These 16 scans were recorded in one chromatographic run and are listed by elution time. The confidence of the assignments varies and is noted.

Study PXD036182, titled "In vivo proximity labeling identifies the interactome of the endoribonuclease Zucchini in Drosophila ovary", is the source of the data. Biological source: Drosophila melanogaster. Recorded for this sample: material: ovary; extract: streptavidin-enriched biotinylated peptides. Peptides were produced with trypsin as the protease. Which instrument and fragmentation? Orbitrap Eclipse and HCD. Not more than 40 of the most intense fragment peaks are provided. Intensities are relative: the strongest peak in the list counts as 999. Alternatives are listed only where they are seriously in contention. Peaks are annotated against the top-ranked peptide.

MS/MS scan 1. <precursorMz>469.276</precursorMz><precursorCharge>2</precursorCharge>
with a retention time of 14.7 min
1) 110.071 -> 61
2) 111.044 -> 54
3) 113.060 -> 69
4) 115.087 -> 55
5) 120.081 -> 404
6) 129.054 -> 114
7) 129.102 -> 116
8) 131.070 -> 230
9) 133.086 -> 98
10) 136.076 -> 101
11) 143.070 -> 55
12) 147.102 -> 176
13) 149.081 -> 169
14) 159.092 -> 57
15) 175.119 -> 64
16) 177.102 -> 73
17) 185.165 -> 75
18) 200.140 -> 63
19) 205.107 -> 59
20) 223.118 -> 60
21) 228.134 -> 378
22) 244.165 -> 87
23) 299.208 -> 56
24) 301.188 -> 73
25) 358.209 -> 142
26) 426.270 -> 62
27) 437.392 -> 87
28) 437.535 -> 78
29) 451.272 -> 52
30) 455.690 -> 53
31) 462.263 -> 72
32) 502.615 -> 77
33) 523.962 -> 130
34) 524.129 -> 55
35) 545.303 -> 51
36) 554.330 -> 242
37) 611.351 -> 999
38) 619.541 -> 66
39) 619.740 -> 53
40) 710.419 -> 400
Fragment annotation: y2 +PK (244.165), y3 +G (301.188), y4 +G (358.209), y6 +PV (554.330), y7 +G (611.351), y8 +V (710.419), b3 +GGL (228.134), y1-H2O (129.102), a3 (200.140)
Proposed peptide: GGLVGPVGGPK (0.99)

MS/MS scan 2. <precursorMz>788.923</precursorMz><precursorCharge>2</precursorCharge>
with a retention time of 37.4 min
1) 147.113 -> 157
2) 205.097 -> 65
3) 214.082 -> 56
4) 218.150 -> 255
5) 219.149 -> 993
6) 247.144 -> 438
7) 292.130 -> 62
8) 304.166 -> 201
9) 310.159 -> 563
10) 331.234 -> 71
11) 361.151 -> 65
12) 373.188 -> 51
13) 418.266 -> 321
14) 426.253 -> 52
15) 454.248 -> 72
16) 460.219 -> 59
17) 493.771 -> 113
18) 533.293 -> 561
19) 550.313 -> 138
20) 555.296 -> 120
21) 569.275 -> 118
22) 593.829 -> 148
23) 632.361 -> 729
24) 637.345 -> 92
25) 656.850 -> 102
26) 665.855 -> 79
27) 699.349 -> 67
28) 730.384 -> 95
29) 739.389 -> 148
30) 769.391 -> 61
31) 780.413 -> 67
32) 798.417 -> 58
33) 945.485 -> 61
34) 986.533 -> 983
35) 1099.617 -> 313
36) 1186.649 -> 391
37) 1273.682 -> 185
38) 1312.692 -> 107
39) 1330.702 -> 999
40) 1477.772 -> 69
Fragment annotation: y1 +K (147.113), y2 +A (218.150), y3 +L (331.234), y4 +S (418.266), y5 +D (533.293), y6 +V (632.361), y7 +K[+226.0776] (986.533), y7^2 (493.771), y8 +I (1099.617), y8^2 (550.313), y9 +S (1186.649), y9^2 (593.829), y10 +S (1273.682), y10^2 (637.345), y11 +G (1330.702), y11^2 (665.855), y12 +F (1477.772), y12^2 (739.389), b2 +VF (247.144), b3 +G (304.166), b7 (945.485), y11-H2O (1312.692), y11-H2O^2 (656.850), y12-H2O^2 (730.384), b4-H2O (373.188), b5-H2O (460.219), a2 (219.149), precursor-NH3^2 (780.413), internal-FG (205.097), internal-FGS (292.130), internal-K[+226.0776]V-CO (426.253), internal-K[+226.0776]V (454.248), internal-SIK[+226.0776] (555.296), internal-K[+226.0776]VD (569.275)
Proposed peptide: VFGSSIK[+226.0776]VDSLAK (0.90)

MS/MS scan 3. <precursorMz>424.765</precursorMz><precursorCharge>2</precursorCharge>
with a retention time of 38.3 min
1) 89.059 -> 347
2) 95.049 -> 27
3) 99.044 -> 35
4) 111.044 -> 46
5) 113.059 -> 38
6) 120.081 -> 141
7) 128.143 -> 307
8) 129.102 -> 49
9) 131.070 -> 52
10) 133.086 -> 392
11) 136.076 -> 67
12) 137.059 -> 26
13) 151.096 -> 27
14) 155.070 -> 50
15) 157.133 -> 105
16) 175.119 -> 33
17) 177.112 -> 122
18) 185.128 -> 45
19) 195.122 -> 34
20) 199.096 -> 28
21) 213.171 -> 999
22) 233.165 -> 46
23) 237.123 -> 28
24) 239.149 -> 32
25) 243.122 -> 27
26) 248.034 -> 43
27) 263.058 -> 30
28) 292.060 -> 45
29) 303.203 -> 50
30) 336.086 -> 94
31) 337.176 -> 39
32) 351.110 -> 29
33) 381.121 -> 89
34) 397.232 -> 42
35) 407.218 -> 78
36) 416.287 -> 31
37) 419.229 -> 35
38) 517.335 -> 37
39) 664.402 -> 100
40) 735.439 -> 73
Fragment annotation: y3 +GVK (303.203), y4 +L (416.287), y5 +T (517.335), y6 +F (664.402), y7 +A (735.439), b2 +LA (185.128), y1-H2O (129.102), a2 (157.133), immonium F (120.081)
Proposed peptide: LAFTLGVK (0.90)

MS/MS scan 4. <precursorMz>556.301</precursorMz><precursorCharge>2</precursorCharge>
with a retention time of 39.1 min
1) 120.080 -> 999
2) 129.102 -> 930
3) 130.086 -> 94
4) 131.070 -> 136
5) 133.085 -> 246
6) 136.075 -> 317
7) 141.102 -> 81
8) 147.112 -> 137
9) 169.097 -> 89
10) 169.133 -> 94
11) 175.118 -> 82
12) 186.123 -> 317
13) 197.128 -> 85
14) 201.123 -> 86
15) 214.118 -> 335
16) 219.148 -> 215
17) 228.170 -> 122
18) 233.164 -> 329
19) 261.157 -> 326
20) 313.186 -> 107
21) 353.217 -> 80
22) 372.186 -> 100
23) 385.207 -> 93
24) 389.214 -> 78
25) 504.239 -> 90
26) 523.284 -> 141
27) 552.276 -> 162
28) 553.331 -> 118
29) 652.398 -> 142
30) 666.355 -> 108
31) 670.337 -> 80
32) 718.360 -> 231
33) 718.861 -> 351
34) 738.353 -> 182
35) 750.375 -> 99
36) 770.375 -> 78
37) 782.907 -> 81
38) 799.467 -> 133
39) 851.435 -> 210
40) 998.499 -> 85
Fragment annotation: y1 +K (147.112), y3 +QN (389.214), y4 +Y (552.276), y5 +W (738.353), y7 +FI (998.499), b2 +IF (261.157), b6 (851.435), y1-H2O (129.102), y1-NH3 (130.086), y3-NH3 (372.186), a2 (233.164), immonium F (120.080), immonium Y (136.075)
Proposed peptide: IFIWYQNK (0.99)

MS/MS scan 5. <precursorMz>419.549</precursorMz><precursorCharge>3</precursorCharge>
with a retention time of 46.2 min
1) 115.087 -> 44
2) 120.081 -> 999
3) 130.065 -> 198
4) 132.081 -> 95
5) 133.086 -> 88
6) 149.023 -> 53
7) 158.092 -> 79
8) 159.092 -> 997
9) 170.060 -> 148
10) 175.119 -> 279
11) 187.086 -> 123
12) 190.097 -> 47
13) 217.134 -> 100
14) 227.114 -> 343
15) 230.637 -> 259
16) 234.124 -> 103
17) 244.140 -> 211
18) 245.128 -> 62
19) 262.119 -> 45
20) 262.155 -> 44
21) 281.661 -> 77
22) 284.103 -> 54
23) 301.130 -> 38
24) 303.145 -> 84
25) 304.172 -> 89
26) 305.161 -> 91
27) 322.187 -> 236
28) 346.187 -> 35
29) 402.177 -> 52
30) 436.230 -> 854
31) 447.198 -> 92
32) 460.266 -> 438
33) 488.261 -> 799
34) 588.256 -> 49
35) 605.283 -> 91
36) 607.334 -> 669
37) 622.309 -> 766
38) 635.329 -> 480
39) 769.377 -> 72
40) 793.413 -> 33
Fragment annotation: y1 +R (175.119), y2 +F (322.187), y3 +N (436.230), y4 +W (622.309), y5 +F (769.377), b2 +SR (244.140), b4 +PF (488.261), b5 +F (635.329), y1-NH3 (158.092), y2-NH3 (305.161), y4-NH3 (605.283), y4-NH3^2 (303.145), b2-NH3 (227.114), a4 (460.266), a5 (607.334), internal-PF-CO (217.134), internal-NF-CO (234.124), internal-PF (245.128), internal-NF (262.119), internal-WN (301.130), immonium F (120.081), immonium W (159.092)
Proposed peptide: SRPFFWNFR (0.99)

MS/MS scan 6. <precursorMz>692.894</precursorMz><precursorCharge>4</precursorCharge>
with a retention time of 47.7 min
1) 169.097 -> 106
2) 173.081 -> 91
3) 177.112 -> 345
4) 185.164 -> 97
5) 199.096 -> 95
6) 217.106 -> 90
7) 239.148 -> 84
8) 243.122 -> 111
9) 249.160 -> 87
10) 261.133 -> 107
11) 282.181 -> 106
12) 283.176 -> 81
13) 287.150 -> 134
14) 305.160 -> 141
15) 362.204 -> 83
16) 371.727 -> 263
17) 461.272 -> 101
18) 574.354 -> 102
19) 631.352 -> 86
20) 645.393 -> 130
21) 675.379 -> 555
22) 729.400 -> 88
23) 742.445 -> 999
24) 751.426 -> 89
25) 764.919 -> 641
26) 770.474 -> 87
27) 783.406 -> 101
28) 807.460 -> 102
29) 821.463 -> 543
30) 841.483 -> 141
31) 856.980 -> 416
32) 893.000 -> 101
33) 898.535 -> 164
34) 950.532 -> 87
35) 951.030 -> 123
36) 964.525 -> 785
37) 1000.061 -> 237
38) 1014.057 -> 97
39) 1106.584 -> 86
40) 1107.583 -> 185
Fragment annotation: y3 +QSK (362.204), y4 +V (461.272), y5 +L (574.354), y6 +A (645.393), y7 +P (742.445), y7^2 (371.727), y9 +GV (898.535), b12^2 (729.400), b13^2 +A (764.919), b14^2 +I (821.463), b15^2 +A (856.980), b18^2 +ASG (964.525), b19^2 +V (1014.057), internal-PA (169.097), internal-PAL (282.181)
Proposed peptide: [+57.0215]-VNVNQRRYALVSAIAASGVPALVQSK (0.35); other (0.65)

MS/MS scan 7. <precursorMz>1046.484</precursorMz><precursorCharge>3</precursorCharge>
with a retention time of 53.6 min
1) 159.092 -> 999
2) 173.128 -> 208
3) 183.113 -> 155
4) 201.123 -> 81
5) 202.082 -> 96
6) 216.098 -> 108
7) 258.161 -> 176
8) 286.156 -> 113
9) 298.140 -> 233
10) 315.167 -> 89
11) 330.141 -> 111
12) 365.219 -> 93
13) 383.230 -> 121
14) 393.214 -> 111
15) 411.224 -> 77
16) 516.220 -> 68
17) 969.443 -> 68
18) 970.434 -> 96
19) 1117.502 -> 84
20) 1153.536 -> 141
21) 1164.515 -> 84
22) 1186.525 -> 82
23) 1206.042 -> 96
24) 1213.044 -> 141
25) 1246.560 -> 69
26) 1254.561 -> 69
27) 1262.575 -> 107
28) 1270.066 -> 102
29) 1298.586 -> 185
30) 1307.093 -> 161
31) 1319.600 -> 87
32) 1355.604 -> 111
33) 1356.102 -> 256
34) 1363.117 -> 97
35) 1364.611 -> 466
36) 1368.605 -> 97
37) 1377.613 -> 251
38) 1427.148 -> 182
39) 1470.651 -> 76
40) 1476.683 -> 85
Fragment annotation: y22^2 (1254.561), b2 +SI (201.123), b21^2 (1164.515), y20-NH3^2 (1117.502), b2-H2O (183.113), b22-NH3^2 (1213.044), a2 (173.128)
Proposed peptide: SIQHYEQAADYFKGEESVSSANKC[+57.0215]M[+15.9949]LK at M+1 (0.45); other (0.55)

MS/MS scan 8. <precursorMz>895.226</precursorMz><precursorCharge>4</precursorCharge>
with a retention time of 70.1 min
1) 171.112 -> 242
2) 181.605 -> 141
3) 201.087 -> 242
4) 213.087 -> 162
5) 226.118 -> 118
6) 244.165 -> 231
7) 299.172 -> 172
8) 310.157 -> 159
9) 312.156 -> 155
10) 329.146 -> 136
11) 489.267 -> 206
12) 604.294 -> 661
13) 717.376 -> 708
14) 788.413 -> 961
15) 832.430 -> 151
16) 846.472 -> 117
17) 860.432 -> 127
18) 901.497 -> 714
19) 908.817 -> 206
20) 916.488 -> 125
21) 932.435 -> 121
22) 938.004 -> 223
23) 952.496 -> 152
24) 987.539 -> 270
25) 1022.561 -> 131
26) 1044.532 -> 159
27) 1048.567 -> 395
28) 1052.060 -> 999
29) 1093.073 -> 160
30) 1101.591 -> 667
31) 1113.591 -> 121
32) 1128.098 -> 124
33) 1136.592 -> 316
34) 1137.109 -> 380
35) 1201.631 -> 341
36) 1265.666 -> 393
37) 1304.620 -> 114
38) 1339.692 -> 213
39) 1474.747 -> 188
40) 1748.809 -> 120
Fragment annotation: y2 +PK (244.165), y5 +GTS (489.267), y6 +N[+0.9840] (604.294), y7 +L (717.376), y8 +A (788.413), y9 +I (901.497), y10 +F (1048.567), b9 (846.472), b19^2 (938.004), b20^2 +V (987.539), b21^2 +E (1052.060), b22^2 +V (1101.591), b23^2 +A (1137.109), b24^2 +E (1201.631), b25^2 +Q (1265.666), b22-NH3^2 (1093.073), b23-H2O^2 (1128.098), internal-VA (171.112), internal-EA (201.087), internal-AQV (299.172), internal-EAQ (329.146)
Proposed peptide: VVATPHLGASTSEAQVRVAVEVAEQFIALN[+0.9840]GTSPK (0.90)

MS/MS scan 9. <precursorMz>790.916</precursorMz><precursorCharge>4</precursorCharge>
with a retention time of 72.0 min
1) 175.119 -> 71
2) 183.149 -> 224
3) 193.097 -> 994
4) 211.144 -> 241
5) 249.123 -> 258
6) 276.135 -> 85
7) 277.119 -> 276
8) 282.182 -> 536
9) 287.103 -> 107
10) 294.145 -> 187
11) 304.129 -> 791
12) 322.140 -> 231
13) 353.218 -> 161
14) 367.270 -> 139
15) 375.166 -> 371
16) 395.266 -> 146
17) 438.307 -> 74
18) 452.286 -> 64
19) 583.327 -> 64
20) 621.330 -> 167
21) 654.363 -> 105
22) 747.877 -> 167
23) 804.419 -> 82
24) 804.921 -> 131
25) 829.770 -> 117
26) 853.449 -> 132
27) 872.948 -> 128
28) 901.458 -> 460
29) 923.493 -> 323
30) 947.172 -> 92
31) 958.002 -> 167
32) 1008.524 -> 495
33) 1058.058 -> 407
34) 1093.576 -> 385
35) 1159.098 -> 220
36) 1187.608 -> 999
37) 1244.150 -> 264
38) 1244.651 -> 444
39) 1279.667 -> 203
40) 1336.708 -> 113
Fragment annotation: y1 +R (175.119), y14^2 (747.877), y15^2 +L (804.419), y16^2 +H (872.948), y17^2 +G (901.458), y18^2 +L (958.002), y19^2 +T (1008.524), y20^2 +V (1058.058), y21^2 +A (1093.576), y22^2 +M (1159.098), y23^2 +G (1187.608), y24^2 +I (1244.150), y24^3 (829.770), y25^2 +A (1279.667), y25^3 (853.449), y27^3 +PL (923.493), y28^3 +A (947.172), b2 +[+57.0215]-YT (322.140), b2-H2O (304.129), b3-H2O (375.166), a1 (193.097), a2 (294.145), internal-PL-CO (183.149), internal-PL (211.144), internal-APL (282.182), internal-APLA (353.218), internal-PLAI (395.266), internal-PLAIG (452.286), internal-PLAIGM (583.327), y15^2 isotope (804.921), y24^2 isotope (1244.651)
Proposed peptide: [+57.0215]-YTAPLAIGMAVTLGHLGTIRYTGASMNPAR (0.50); other (0.50)

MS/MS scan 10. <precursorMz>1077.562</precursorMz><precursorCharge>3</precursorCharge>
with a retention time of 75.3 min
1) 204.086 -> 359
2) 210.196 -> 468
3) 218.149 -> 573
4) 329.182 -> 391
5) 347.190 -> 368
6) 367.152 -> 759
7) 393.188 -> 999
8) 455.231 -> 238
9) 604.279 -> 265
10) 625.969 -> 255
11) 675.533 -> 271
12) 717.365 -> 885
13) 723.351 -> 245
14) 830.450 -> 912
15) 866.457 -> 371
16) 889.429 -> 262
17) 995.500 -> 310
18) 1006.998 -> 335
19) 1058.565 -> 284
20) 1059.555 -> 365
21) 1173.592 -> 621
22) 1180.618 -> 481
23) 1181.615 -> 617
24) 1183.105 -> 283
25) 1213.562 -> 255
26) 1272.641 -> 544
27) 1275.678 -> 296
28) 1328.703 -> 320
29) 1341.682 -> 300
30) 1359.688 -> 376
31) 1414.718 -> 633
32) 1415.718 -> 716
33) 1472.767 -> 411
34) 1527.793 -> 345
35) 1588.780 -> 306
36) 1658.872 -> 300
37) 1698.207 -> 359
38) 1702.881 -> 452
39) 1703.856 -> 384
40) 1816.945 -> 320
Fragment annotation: y2 +AK (218.149), y3 +E (347.190), y8 (866.457), y9 +E (995.500), y11 +GK (1180.618), y13 +SF (1414.718), y14 +L (1527.793), b5 (604.279), b6 +I (717.365), b7 +I (830.450), b9 +LD (1058.565), b10 +D (1173.592), b11 +V (1272.641), b12 +S (1359.688), b13 +L (1472.767), b15 +TE (1702.881), y3-H2O (329.182), b12-H2O (1341.682), y11 isotope (1181.615), y13 isotope (1415.718)
Proposed peptide: ARDFNIILDDVSLTELSFGKEYTAAIEAK at M+1 (0.99)

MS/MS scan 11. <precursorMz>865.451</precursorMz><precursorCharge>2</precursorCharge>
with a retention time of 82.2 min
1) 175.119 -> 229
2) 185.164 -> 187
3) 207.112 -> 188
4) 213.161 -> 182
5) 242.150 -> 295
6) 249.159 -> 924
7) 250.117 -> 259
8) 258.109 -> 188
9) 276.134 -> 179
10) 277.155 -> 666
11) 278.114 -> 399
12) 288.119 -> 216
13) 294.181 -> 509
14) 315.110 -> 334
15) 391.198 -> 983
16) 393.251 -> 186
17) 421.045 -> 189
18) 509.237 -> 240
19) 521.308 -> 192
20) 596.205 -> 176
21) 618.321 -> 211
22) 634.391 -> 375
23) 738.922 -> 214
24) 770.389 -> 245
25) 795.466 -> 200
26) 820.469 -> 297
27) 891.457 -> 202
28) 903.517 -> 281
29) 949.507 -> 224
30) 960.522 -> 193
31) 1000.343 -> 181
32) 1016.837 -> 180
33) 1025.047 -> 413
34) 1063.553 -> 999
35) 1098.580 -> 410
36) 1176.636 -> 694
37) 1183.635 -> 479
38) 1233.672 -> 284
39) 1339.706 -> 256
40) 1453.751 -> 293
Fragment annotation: y2 +FK (294.181), y3 +V (393.251), y4 +Q (521.308), y5 +L (634.391), y6 +W (820.469), y7 +Q[+0.9840] (949.507), y8 +N (1063.553), y9 +I (1176.636), y10 +Y (1339.706), y11 +N (1453.751), b2 +LY (277.155), b3 +N (391.198), a2 (249.159), internal-LQ (242.150), internal-YN-CO (250.117), internal-YN (278.114)
Proposed peptide: LYNYINQ[+0.9840]WLQVFK (0.90); LYNYIN[+0.9840]QWLQVFK (0.05)

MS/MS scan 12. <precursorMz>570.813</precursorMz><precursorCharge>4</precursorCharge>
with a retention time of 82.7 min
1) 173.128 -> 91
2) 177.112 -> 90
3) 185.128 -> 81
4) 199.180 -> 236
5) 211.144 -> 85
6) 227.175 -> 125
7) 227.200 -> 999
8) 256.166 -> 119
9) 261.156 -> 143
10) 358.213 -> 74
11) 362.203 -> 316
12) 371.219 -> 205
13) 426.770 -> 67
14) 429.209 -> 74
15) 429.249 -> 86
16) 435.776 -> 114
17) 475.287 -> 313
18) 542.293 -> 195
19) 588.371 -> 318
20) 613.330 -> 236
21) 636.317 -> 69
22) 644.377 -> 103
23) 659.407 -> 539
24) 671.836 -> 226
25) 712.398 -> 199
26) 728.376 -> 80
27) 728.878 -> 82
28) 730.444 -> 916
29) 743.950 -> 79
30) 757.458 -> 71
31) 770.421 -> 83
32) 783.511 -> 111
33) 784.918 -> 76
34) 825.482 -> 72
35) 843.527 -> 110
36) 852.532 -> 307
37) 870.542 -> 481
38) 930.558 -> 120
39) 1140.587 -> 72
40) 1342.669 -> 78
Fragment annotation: y6 (770.421), y8^2 +M[+15.9949]K[+226.0776] (636.317), y9 +A (1342.669), y9^2 (671.836), y10^2 +I (728.376), y11^2 +L (784.918), b4 (429.209), b5 +L (542.293), b6 +A (613.330), b7 +V (712.398), b8 +L (825.482), y10^2 isotope (728.878)
Proposed peptide: KGENLAVLIAM[+15.9949]K[+226.0776]MEHILK (0.20); KGENLAVLIAMK[+226.0776]M[+15.9949]EHILK (0.20); other (0.60)

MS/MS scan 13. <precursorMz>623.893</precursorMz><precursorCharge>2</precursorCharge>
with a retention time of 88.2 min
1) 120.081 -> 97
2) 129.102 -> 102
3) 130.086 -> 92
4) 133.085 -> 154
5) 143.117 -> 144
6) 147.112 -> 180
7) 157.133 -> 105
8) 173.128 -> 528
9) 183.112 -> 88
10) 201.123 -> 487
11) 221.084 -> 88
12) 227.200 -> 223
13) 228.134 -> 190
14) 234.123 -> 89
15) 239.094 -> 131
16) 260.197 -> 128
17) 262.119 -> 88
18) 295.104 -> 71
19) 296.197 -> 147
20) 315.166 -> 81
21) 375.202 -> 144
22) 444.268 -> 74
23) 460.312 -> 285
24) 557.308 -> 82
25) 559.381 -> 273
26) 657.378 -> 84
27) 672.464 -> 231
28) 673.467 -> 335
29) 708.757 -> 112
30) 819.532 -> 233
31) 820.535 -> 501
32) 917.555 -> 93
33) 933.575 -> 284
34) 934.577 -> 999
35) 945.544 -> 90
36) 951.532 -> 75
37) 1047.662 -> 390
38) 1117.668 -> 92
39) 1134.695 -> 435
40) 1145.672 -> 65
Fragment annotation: y1 +K (147.112), y2 +L (260.197), y4 +SL (460.312), y5 +V (559.381), y6 +L (672.464), y7 +F (819.532), y8 +N (933.575), b2 +LS (201.123), y1-H2O (129.102), y1-NH3 (130.086), b2-H2O (183.112), b3-H2O (296.197), b5-H2O (557.308), a2 (173.128), internal-SIN (315.166), internal-INF (375.202), immonium F (120.081)
Proposed peptide: LSINFLVSLLK (0.85); ISINFLVSLLK (0.10)

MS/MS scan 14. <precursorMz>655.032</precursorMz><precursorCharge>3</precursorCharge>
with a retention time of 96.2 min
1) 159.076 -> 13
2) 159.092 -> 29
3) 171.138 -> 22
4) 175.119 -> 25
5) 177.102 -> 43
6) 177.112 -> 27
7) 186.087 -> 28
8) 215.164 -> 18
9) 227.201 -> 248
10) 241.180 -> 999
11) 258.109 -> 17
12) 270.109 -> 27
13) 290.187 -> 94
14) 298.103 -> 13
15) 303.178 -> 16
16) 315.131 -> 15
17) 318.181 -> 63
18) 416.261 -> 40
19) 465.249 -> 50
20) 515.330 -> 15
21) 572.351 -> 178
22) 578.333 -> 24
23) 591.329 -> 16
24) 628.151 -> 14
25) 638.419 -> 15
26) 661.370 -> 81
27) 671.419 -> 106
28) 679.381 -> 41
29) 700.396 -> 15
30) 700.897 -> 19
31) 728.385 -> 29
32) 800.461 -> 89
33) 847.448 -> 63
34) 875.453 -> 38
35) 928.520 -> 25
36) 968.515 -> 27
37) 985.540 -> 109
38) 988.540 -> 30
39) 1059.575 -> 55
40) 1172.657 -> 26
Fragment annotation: y1 +R (175.119), y2 +Q (303.178), y3 +I (416.261), y4 +V (515.330), y5 +G (572.351), y6 +V (671.419), y7 +E (800.461), y8 +Q (928.520), y9 +G (985.540), b2 +[+57.0215]-FI (318.181), b3 +F (465.249), b4 +L (578.333), b5 +T (679.381), y9-NH3 (968.515), b5-H2O (661.370), b6-H2O (847.448), a1 (177.102), a2 (290.187), internal-GQE (315.131), immonium W (159.092)
Proposed peptide: [+57.0215]-FIFLTWIGQEVGVIQR (0.70); other (0.30)

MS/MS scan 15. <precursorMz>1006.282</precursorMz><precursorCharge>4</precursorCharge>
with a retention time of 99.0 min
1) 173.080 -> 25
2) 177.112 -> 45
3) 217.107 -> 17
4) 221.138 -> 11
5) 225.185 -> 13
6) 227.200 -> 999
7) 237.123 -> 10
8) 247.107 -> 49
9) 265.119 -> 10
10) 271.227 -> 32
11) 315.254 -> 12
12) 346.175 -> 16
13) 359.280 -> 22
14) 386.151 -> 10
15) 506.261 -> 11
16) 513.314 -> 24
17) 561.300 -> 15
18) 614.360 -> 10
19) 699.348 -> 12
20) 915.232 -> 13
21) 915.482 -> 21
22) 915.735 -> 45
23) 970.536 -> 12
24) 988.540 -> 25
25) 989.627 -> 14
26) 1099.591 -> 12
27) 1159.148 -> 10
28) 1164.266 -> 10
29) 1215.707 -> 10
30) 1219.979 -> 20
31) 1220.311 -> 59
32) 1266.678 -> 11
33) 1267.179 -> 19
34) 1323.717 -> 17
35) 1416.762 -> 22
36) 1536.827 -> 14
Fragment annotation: y6 (561.300), y10 (988.540), y12 +KV (1215.707), y23^2 (1266.678), y27^2 (1536.827), y33^3 (1219.979), y33^4 (915.232), b2 +YT (265.119), y10-H2O (970.536), b2-H2O (247.107), b3-H2O (346.175), a2 (237.123), y33^4 isotope (915.482), y33^4 2nd isotope (915.735), y33^3 isotope (1220.311), y23^2 isotope (1267.179)
Proposed peptide: YTVPAGC[+57.0215]TVIQWITDFSNRVQQLQKVSQLVSQAGAK at M+1 (0.50); other (0.50)

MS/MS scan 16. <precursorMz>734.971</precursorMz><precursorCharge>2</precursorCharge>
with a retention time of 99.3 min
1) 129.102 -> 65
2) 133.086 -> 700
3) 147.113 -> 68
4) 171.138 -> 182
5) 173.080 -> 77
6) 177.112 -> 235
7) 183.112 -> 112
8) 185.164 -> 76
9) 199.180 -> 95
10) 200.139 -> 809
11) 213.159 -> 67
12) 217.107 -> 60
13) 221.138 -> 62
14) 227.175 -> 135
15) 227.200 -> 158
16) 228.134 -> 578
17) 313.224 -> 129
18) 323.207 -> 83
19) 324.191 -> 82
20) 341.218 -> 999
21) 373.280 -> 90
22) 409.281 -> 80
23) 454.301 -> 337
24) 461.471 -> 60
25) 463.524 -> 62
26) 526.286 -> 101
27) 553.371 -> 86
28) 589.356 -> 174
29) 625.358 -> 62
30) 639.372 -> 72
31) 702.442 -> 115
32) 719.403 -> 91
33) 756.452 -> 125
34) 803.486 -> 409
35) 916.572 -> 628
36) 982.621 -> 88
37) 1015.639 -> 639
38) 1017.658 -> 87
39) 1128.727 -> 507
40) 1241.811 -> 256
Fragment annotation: y1 +K (147.113), y3 +LI (373.280), y5 +SQ[+0.9840] (589.356), y6 +L (702.442), y7 +T (803.486), y8 +I (916.572), y9 +V (1015.639), y10 +L (1128.727), y11 +L (1241.811), b2 +NL (228.134), b3 +L (341.218), b4 +L (454.301), b5 +V (553.371), y1-H2O (129.102), b3-H2O (323.207), b3-NH3 (324.191), a2 (200.139), a3 (313.224), internal-LV-CO (185.164), internal-LL-CO (199.180), internal-LV (213.159), internal-LL (227.175)
Proposed peptide: NLLLVITLSQ[+0.9840]LIK (0.95)